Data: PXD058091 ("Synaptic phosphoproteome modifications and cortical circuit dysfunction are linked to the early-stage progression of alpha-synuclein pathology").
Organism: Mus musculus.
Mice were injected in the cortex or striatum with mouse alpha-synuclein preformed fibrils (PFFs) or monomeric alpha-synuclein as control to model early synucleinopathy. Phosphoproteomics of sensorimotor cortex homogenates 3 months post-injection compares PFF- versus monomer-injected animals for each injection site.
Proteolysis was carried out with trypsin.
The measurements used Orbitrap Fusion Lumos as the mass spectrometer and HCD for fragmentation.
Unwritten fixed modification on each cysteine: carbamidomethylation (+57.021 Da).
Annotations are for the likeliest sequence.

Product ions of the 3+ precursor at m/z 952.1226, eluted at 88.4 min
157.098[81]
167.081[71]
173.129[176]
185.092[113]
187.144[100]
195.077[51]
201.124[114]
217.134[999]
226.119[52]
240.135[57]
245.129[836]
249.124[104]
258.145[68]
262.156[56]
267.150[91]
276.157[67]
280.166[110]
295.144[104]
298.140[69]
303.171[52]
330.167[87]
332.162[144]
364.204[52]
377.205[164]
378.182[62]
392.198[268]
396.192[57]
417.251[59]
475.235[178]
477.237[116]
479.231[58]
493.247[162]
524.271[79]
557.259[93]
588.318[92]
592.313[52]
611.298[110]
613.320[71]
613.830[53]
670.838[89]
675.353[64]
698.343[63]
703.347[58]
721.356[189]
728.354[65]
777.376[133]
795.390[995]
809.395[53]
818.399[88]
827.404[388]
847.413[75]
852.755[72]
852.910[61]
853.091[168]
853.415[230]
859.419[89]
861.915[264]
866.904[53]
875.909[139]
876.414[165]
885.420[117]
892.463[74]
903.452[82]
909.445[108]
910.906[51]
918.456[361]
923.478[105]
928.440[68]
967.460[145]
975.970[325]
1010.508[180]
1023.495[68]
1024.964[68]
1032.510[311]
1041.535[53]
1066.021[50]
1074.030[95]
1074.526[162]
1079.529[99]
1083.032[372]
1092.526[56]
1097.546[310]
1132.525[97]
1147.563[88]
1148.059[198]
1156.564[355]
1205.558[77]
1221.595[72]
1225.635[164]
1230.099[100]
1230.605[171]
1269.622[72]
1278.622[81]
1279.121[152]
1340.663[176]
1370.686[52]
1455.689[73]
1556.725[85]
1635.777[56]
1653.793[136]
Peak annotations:
m/z 276.16: y2 +EK
m/z 377.21: y3 +T
m/z 524.27: y4 +F
m/z 611.30: y5 +S
m/z 698.34: y6 +S
m/z 795.39: y7 +P
m/z 923.48: y8 +K
m/z 1010.51: y9 +S
m/z 1097.55: y10 +S
m/z 1225.64: y11 +K
m/z 613.32: y11^2
m/z 1340.66: y12 +D
m/z 670.84: y12^2
m/z 1455.69: y13 +D
m/z 728.35: y13^2
m/z 1556.73: y14 +T
m/z 1653.79: y15 +P
m/z 827.40: y15^2
m/z 910.91: y16^2 +S[Phospho]
m/z 967.46: y17^2 +L
m/z 1024.96: y18^2 +D
m/z 1205.56: y21^2 +FTL
m/z 201.12: b2 +LS
m/z 592.31: b5 +PFF
m/z 258.15: y2-18
m/z 777.38: y7-18
m/z 1079.53: y10-18
m/z 1635.78: y15-18
m/z 818.40: y15-18^2
m/z 861.92: y16-98^2
m/z 918.46: y17-98^2
m/z 975.97: y18-98^2
m/z 1032.51: y19-98^2
m/z 1083.03: y20-98^2
m/z 1156.56: y21-98^2
m/z 1230.10: y22-98^2
m/z 1278.62: y23-98^2
m/z 280.17: b3-18
m/z 675.35: b6-18
m/z 903.45: b8-18
m/z 173.13: a2
m/z 157.10: int. SP-28
m/z 167.08: int. SP-18
m/z 185.09: int. SP
m/z 217.13: int. PF-28
m/z 245.13: int. PF
m/z 249.12: int. FT
m/z 267.15: int. FF-28
m/z 295.14: int. FF
m/z 330.17: int. TLD
m/z 332.16: int. SPF
m/z 378.18: int. FFT-18
m/z 392.20: int. PFF
m/z 396.19: int. FFT
m/z 477.24: int. FTLD
m/z 479.23: int. SPFF
m/z 493.25: int. PFFT
m/z 557.26: int. PTDDK
m/z 721.36: int. PFFTLD
m/z 1230.61: y22-98^2 13C
m/z 1279.12: y23-98^2 13C
Proposed peptide: LSPFFTLDLS[Phospho]PTDDKSSKPSSFTEK
Est. probability: 99%
Mods: phosphorylation on S10
Calculated monoisotopic mass: 2853.3361 Da
Precursor mass error: +3.4 ppm
Backbone bonds with an ion: 20 of 24
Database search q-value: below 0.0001
From protein: Rho GTPase-activating protein 32 (Arhgap32, Q811P8)
Location: 862-886
Organism: Mus musculus
Measured neutral mass: 2853.346 Da